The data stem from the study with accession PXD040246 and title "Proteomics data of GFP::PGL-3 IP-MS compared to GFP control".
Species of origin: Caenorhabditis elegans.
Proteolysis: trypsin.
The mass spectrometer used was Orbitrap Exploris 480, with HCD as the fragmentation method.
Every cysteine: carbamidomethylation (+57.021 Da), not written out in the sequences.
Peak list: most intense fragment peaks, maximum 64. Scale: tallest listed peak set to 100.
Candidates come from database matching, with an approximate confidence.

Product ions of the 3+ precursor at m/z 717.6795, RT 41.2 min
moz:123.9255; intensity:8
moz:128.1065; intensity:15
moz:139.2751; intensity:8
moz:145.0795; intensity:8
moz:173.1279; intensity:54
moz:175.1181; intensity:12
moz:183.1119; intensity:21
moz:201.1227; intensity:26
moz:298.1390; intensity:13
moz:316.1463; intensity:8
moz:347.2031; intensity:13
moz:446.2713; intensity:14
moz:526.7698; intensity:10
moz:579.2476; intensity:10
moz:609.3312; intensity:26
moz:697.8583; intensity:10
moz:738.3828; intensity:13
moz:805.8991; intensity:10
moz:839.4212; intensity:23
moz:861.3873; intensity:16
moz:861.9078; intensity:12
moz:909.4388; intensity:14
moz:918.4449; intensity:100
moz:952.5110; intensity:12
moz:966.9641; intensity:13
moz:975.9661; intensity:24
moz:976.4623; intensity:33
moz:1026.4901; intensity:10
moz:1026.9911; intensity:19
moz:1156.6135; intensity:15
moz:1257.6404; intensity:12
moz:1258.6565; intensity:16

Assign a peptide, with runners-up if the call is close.
VTDPQTDHTGFLTEYVATR (90%)

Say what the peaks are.
mz,ion
175.1181,y1
347.2031,y3
446.2713,y4
609.3312,y5
738.3828,y6
839.4212,y7
952.5110,y8
1156.6135,y10
1257.6404,y11
697.8583,y12 2+
805.8991,y14 2+
918.4449,y16 2+
975.9661,y17 2+
1026.4901,y18 2+
201.1227,b2
316.1463,b3
909.4388,y16-H2O 2+
966.9641,y17-H2O 2+
183.1119,b2-H2O
298.1390,b3-H2O
173.1279,a2
579.2476,internal PQTDH
976.4623,y17 2+ iso1
1026.9911,y18 2+ iso1

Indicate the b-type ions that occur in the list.
b2 and b3.

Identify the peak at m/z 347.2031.
The peak at m/z 347.2031 is assigned to y3, which represents the last 3 residues (ATR), charge 1+.

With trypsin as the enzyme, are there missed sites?
No missed sites.